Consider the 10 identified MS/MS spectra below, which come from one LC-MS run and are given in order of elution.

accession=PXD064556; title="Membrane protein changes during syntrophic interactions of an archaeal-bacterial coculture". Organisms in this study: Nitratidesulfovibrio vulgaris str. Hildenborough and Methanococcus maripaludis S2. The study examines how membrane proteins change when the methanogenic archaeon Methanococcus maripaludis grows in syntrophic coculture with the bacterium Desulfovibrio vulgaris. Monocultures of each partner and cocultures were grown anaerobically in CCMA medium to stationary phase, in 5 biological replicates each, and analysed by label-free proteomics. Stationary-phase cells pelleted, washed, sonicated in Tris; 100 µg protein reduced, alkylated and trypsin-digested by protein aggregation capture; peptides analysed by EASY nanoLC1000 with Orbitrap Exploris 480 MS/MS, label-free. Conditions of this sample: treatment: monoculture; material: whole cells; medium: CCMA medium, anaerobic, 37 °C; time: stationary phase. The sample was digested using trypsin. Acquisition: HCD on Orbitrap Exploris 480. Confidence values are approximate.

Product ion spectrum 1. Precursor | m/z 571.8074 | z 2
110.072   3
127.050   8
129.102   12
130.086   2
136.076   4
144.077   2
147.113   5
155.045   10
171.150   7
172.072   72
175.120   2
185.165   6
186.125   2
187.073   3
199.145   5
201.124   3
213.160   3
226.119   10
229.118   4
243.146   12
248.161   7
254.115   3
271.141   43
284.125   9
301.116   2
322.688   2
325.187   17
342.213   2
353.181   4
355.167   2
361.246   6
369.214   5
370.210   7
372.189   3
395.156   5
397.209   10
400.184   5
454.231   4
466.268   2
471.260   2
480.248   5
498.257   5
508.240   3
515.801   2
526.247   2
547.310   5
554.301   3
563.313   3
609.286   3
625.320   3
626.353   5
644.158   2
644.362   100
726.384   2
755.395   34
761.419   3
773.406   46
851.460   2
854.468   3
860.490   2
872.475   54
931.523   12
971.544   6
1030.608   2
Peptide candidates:
#1 GNVVEPGEITK (99%)
Bonds covered: 8 of 10
Protein: Valine--tRNA ligase (valS, Q6LZP0)
Position in protein: 534-544
Neutral mass: 1141.600 Da
Interpreted peaks:
y1-H2O: 129.102
y1-NH3: 130.086
a2: 144.077
y1: 147.113
b2-NH3: 155.045
int(VV-CO): 171.150
b2: 172.072
int(GE): 187.073
int(VV): 199.145
int(VE-CO): 201.124
int(VE): 229.118
a3: 243.146
y2: 248.161
b3-NH3: 254.115
b3: 271.141
int(EPG): 284.125
y6^2: 322.688
a4: 342.213
b4-NH3: 353.181
y3: 361.246
b4: 370.210
int(PGEI): 397.209
int(PGEIT): 498.257
y5: 547.310
y6-H2O: 626.353
y6: 644.362
y7-H2O: 755.395
y7: 773.406
y8-H2O: 854.468
y8: 872.475
y9: 971.544

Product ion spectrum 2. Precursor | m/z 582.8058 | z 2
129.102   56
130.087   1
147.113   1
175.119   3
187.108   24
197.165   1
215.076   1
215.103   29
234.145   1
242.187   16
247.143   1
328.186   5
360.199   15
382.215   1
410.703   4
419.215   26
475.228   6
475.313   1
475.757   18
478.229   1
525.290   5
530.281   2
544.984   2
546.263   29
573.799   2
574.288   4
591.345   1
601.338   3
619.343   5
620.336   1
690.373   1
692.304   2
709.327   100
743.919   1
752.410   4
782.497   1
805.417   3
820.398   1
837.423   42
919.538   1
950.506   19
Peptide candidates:
#1 DVLKYADNAR (99%)
Bonds covered: 8 of 9
Protein: Small ribosomal subunit protein eS4 (rps4e, P62428)
Position in protein: 51-60
Neutral mass: 1163.597 Da
Interpreted peaks:
y1: 175.119
a2: 187.108
b2: 215.103
int(LK): 242.187
b3: 328.186
y3: 360.199
y7-NH3^2: 410.703
y7^2: 419.215
y4: 475.228
y8^2: 475.757
int(KYAD): 478.229
y9^2: 525.290
y5: 546.263
precursor-H2O^2: 573.799
precursor-NH3^2: 574.288
b5-H2O: 601.338
b5: 619.343
y6-NH3: 692.304
y6: 709.327
b7: 805.417
y7-NH3: 820.398
y7: 837.423
y8: 950.506

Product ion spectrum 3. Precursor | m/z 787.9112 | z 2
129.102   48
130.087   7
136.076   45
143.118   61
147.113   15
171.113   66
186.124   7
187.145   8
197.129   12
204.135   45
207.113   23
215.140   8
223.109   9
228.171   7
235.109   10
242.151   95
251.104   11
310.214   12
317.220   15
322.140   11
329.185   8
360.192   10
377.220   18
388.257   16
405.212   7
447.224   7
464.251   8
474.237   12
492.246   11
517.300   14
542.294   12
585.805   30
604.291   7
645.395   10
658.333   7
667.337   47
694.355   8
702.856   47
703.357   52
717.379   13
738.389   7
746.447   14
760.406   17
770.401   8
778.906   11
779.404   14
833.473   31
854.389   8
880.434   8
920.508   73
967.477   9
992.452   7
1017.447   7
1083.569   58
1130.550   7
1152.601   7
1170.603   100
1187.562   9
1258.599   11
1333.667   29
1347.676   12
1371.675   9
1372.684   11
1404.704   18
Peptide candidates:
#1 GIAYSYSSTKEALGK (99%)
Bonds covered: 13 of 14
Protein: Large ribosomal subunit protein eL8 (rpl7ae, P62426)
Position in protein: 69-83
Neutral mass: 1573.808 Da
Interpreted peaks:
y1-H2O: 129.102
y1-NH3: 130.087
Y immonium: 136.076
a2: 143.118
y1: 147.113
b2: 171.113
y2-H2O: 186.124
y2: 204.135
int(AY-CO): 207.113
int(YS-CO): 223.109
int(AY): 235.109
b3: 242.151
int(YS): 251.104
y3: 317.220
int(AYS): 322.140
int(KEA): 329.185
a4: 377.220
y4: 388.257
b4: 405.212
a5: 464.251
b5-H2O: 474.237
b5: 492.246
y5: 517.300
y10^2: 542.294
y11^2: 585.805
y6: 645.395
y12-H2O^2: 658.333
y12^2: 667.337
y13^2: 702.856
y13^2 M+1: 703.357
y7: 746.447
precursor-H2O^2: 778.906
precursor-H2O^2 M+1: 779.404
y8: 833.473
y9: 920.508
y10: 1083.569
y11-H2O: 1152.601
y11: 1170.603
b11: 1187.562
b12: 1258.599
y12: 1333.667
b13: 1371.675
b13 M+1: 1372.684
y13: 1404.704

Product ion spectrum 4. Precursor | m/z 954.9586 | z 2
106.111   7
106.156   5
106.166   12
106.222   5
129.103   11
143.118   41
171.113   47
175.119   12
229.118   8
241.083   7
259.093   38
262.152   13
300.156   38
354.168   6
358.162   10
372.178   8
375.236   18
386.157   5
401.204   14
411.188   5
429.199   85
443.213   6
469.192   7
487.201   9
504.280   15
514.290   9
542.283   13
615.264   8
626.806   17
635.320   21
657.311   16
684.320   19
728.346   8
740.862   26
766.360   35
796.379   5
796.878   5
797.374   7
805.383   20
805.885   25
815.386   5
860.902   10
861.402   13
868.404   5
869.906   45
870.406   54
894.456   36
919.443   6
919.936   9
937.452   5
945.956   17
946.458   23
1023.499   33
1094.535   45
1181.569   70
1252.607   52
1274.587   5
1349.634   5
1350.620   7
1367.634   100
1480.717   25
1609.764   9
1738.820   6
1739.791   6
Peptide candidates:
#1 AVEEIDASAEKMMEISR (99%)
Bonds covered: 16 of 16
Protein: Methyl-accepting chemotaxis protein (MMP0413, Q6M058)
Position in protein: 703-719
Neutral mass: 1907.903 Da
Interpreted peaks:
a2: 143.118
b2: 171.113
y1: 175.119
int(VE): 229.118
int(EE-H2O): 241.083
int(EE): 259.093
y2: 262.152
b3: 300.156
int(EEI-H2O): 354.168
int(VEE): 358.162
int(EEI): 372.178
y3: 375.236
a4: 401.204
b4-H2O: 411.188
b4: 429.199
int(EEID): 487.201
y4: 504.280
a5: 514.290
b5: 542.283
y11^2: 626.806
y5: 635.320
b6: 657.311
y12^2: 684.320
b7: 728.346
y13^2: 740.862
y6: 766.360
y14-H2O^2: 796.379
y14-NH3^2: 796.878
b8-H2O: 797.374
y14^2: 805.383
y14^2 M+1: 805.885
b8: 815.386
y15-H2O^2: 860.902
y15-H2O^2 M+1: 861.402
b9-H2O: 868.404
y15^2: 869.906
y15^2 M+1: 870.406
y7: 894.456
y16^2: 919.443
precursor-H2O^2: 945.956
precursor-H2O^2 M+1: 946.458
y8: 1023.499
y9: 1094.535
y10: 1181.569
y11: 1252.607
b12: 1274.587
y12-H2O: 1349.634
y12: 1367.634
y13: 1480.717
y14: 1609.764

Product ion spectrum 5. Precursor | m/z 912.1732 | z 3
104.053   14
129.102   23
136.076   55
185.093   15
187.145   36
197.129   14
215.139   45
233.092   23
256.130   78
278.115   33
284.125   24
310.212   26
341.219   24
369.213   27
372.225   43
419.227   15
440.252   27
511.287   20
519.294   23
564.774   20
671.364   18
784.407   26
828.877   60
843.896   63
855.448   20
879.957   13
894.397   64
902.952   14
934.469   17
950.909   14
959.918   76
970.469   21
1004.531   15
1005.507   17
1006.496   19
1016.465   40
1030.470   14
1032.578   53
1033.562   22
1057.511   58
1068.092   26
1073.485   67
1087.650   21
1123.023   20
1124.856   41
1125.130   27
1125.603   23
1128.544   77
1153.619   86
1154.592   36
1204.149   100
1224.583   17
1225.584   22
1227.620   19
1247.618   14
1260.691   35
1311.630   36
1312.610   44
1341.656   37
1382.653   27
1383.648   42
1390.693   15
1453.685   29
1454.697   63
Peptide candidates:
#1 ITITGNAGSELGEYLKGGTIVIKGNTK (90%)
Bonds covered: 7 of 26
Protein: Tungsten-containing formylmethanofuran dehydrogenase 2 subunit C (fwdC, P0CW43)
Position in protein: 149-175
Neutral mass: 2733.498 Da
Interpreted peaks:
y1-H2O: 129.102
Y immonium: 136.076
a2: 187.145
b2-H2O: 197.129
b2: 215.139
b3-H2O: 310.212
y4: 419.227
y20^2: 1032.578
y21^2: 1068.092
y11: 1087.650
y23^2: 1153.619
y24^2: 1204.149
y25^2: 1260.691
Apparently also in the isolation window: YNPGETASNDVLQRGDTDMMINVASDAGAHFPQK/4 at m/z 913.17, with b2 278.115, y3 372.225, y4 519.294, y7 784.407, y8 855.448, y10 1057.511, y11 1128.544, y12 1227.620, y13 1341.656

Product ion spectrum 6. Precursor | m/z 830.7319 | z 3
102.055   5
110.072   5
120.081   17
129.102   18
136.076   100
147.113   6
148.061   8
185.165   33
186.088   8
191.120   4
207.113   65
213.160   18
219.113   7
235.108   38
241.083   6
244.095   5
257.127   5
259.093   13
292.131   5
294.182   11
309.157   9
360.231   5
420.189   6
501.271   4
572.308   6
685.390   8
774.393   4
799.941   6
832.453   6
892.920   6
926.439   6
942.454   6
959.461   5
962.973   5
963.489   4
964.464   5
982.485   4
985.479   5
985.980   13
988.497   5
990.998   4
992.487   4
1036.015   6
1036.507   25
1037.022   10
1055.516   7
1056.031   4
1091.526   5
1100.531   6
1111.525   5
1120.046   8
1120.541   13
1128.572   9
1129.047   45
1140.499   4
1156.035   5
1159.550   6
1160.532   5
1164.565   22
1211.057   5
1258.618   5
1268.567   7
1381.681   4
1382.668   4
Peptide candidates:
#1 YAGQTSVMASLIKKDFETNEEE (90%)
Bonds covered: 6 of 21
Protein: dCTP deaminase, dUMP-forming (dcd, Q6LXC6)
Position in protein: 185-206
Neutral mass: 2489.174 Da
Interpreted peaks:
E immonium: 102.055
F immonium: 120.081
Y immonium: 136.076
y1: 148.061
int(GQ): 186.088
a2: 207.113
b2: 235.108
int(NE): 244.095
int(AGQ): 257.127
y2-H2O: 259.093
b3: 292.131
b4: 420.189
y17^2: 985.479
b11-H2O: 1091.526
y10: 1268.567

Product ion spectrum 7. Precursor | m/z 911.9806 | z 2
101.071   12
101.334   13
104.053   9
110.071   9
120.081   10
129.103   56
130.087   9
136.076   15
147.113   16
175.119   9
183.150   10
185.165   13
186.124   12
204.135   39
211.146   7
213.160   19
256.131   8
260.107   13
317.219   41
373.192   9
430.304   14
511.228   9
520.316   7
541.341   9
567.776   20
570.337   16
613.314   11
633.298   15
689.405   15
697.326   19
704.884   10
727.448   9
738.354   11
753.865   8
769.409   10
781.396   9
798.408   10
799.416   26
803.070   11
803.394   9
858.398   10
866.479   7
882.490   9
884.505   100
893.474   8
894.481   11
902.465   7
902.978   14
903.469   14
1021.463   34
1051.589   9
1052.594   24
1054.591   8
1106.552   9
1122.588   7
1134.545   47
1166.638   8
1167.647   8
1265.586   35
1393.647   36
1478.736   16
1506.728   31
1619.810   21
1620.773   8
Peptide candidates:
#1 GVEESREAYIMQILGK (99%)
Bonds covered: 10 of 15
Protein: DNA-directed RNA polymerase subunit Rpo1N (rpoA1, Q6LXI8)
Position in protein: 699-714
Neutral mass: 1821.947 Da
Interpreted peaks:
Q immonium: 101.071
M immonium: 104.053
a2: 129.103
y1-NH3: 130.087
Y immonium: 136.076
y1: 147.113
y2-H2O: 186.124
y2: 204.135
int(MQ): 260.107
y3: 317.219
int(IMQ): 373.192
y4: 430.304
y5-NH3: 541.341
b10^2: 567.776
b11^2: 633.298
y6: 689.405
b12^2: 697.326
y12^2: 704.884
b13^2: 753.865
y13^2: 769.409
b8: 858.398
precursor-NH3^2: 903.469
b9: 1021.463
a10: 1106.552
b10: 1134.545
b11: 1265.586
b12: 1393.647
a13: 1478.736
b13: 1506.728
b14: 1619.810

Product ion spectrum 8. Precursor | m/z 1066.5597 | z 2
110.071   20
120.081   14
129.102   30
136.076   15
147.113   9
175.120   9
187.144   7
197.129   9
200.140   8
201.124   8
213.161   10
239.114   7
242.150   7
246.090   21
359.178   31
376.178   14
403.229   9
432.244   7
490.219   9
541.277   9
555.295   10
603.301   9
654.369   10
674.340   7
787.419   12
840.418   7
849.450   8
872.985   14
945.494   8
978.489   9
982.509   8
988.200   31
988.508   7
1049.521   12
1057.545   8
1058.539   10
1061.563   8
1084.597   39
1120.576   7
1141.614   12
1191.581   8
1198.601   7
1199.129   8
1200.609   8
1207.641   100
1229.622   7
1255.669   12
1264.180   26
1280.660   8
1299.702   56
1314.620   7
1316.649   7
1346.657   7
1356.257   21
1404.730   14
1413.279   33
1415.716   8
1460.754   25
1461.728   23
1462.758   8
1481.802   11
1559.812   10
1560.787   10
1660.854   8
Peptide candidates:
#1 MNILTVGGFDPTGGAGIVADVK (90%)
Bonds covered: 8 of 21
Protein: Acyl-CoA dehydrogenase (MMP1639, Q6LWR7)
Position in protein: 1-22
Neutral mass: 2131.105 Da
Interpreted peaks:
F immonium: 120.081
y1-H2O: 129.102
y1: 147.113
int(AGI): 242.150
b2: 246.090
b3: 359.178
y4: 432.244
b5-H2O: 555.295
b6-H2O: 654.369
precursor-H2O^2: 1057.545
y12: 1084.597
y16: 1460.754
y17: 1559.812
y18: 1660.854

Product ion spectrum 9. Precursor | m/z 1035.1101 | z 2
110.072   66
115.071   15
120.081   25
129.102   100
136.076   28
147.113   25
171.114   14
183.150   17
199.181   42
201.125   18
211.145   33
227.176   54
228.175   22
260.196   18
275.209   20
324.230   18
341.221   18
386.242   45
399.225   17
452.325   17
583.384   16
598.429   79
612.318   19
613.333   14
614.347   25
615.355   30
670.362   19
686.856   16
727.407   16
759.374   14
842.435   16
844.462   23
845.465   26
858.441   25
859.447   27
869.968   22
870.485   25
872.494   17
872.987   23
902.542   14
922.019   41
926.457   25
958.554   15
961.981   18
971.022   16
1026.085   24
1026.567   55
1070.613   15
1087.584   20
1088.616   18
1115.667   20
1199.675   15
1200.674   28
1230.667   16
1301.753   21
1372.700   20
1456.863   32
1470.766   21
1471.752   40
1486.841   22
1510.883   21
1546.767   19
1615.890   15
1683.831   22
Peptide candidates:
#1 IIVKEGQSVNVGDILMIIK (99%)
Bonds covered: 10 of 18
Protein: Pyruvate carboxylase subunit B (pycB, Q6M0D1)
Position in protein: 551-569
Neutral mass: 2068.206 Da
Interpreted peaks:
y1-H2O: 129.102
y1: 147.113
a2: 199.181
b2: 227.176
y2: 260.196
int(GDIL): 399.225
b5: 583.384
b13^2: 670.362
y16^2: 872.494
y8: 902.542
y17^2: 922.019
precursor-H2O^2: 1026.085
y10: 1115.667
y12: 1301.753
y14: 1486.841
y15: 1615.890

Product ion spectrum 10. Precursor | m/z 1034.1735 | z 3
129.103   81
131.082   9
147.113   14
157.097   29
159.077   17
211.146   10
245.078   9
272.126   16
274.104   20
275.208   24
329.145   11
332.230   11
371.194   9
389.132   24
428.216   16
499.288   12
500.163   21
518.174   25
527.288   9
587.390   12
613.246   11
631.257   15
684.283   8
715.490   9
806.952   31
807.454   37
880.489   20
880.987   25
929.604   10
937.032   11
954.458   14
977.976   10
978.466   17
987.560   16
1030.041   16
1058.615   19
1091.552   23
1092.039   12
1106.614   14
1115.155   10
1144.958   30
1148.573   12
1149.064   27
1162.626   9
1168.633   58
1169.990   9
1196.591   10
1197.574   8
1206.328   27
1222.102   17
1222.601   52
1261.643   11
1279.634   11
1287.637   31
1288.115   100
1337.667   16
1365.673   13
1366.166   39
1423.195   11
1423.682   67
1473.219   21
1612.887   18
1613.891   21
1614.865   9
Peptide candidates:
#1 GVVDGVMFDLLATREWDEITENYGDKK (90%)
Bonds covered: 12 of 26
Protein: DNA polymerase, beta-like region (MMP1230, Q6LXW6)
Position in protein: 224-250
Neutral mass: 3099.499 Da
Interpreted peaks:
a2: 129.103
y1: 147.113
b2: 157.097
int(VDG): 272.126
y2: 275.208
b4: 371.194
b5: 428.216
a6: 499.288
b6: 527.288
y8: 954.458
y16^2: 977.976
y19^2: 1148.573
y10: 1196.591
y20^2: 1222.102
y21^2: 1287.637
y23^2: 1365.673
y23^2 M+1: 1366.166
y24^2: 1423.195